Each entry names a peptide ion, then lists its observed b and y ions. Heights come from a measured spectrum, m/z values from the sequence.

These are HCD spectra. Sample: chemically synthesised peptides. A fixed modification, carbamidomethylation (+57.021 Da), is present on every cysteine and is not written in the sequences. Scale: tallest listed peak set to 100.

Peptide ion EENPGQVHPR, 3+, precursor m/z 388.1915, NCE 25
175.119 ... 6 [y1+]
259.092 ... 7 [b2+]
272.172 ... 22 [y2+]
318.682 ... 5 [y5++]
347.193 ... 19 [y6++]
395.720 ... 100 [y7++]
409.231 ... 11 [y3+]
452.741 ... 17 [y8++]
508.299 ... 6 [y4+]
693.379 ... 12 [y6+]

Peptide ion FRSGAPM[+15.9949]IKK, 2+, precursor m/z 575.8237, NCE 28
147.113 ... 42 [y1+]
275.208 ... 37 [y2+]
308.664 ... 14 [b6++]
382.181 ... 27 [b7++]
388.292 ... 7 [y3+]
502.771 ... 18 [b9++]
519.267 ... 26 [b5+]
535.327 ... 20 [y4+]
632.380 ... 12 [y5+]
763.356 ... 51 [b7+]
847.471 ... 13 [y8+]
876.440 ... 100 [b8+]
1004.535 ... 34 [b9+]

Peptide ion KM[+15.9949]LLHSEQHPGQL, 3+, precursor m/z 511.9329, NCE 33
132.102 ... 28 [y1+]
195.114 ... 4 [b3++]
260.160 ... 19 [y2+]
276.138 ... 4 [b2+]
317.182 ... 11 [y3+]
320.186 ... 31 [b5++]
363.702 ... 7 [b6++]
389.222 ... 5 [b3+]
414.235 ... 100 [y4+]
428.223 ... 7 [b7++]
448.217 ... 2 [y8++]
492.253 ... 14 [b8++]
502.306 ... 20 [b4+]
516.747 ... 11 [y9++]
551.294 ... 4 [y5+]
560.782 ... 57 [b9++]
573.289 ... 3 [y10++]
609.308 ... 2 [b10++]
629.831 ... 8 [y11++]
637.819 ... 21 [b11++]
639.365 ... 7 [b5+]
679.352 ... 4 [y6+]
701.848 ... 11 [b12++]
703.348 ... 10 [y12++]
726.397 ... 1 [b6+]
808.395 ... 3 [y7+]
855.439 ... 4 [b7+]
895.427 ... 15 [y8+]
983.498 ... 12 [b8+]
1032.486 ... 2 [y9+]
1120.557 ... 2 [b9+]
1145.570 ... 1 [y10+]

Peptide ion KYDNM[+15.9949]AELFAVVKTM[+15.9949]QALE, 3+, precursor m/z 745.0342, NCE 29
148.060 ... 100 [y1+]
261.145 ... 64 [y2+]
491.221 ... 12 [b8++]
600.274 ... 16 [b10++]
836.418 ... 10 [y7+]
868.351 ... 15 [b7+]
887.431 ... 10 [b15++]
935.487 ... 19 [y8+]
951.460 ... 19 [b16++]
981.435 ... 26 [b8+]
986.979 ... 22 [b17++]
1043.521 ... 12 [b18++]
1128.503 ... 12 [b9+]
1199.540 ... 17 [b10+]